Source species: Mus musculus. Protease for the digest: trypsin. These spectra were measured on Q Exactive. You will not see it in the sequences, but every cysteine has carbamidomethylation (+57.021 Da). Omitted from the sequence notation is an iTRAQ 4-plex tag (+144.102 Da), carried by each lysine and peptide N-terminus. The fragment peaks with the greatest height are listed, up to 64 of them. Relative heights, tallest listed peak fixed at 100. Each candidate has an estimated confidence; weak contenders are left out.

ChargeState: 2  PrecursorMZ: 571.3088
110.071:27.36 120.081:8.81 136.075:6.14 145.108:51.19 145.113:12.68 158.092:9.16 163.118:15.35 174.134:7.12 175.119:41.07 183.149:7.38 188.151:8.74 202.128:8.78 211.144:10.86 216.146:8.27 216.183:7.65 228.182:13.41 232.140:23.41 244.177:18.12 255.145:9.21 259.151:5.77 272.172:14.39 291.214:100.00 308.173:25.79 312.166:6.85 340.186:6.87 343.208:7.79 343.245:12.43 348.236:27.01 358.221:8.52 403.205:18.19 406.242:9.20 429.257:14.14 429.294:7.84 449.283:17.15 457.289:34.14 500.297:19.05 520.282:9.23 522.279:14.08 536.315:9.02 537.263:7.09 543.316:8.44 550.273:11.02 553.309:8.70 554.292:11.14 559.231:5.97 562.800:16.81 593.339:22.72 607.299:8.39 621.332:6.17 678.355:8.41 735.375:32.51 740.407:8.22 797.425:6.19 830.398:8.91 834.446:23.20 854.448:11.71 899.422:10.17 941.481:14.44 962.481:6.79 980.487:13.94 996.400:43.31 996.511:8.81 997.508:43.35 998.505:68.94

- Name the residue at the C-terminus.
  Lysine (K)

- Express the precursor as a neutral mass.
  Using (m/z − 1.00728) × 2, the mass is 1140.603 Da.

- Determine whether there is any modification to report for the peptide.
  No, there is none to report.

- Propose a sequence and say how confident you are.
  YVGGTNDK - firm, 99%

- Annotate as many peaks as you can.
  y1 +K (291.214), y2 +D (406.242), y3 +N (520.282), y4 +T (621.332), y5 +G (678.355), y6 +G (735.375), y7 +V (834.446), b1 +Y (308.173), p-NH3^2 (562.800), imm(Y) (136.075), intact tag (145.108)

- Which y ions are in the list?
  y1, y2, y3, y4, y5, y6 and y7.

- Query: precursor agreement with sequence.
  Expected m/z 571.3082; deviation +1.0 ppm.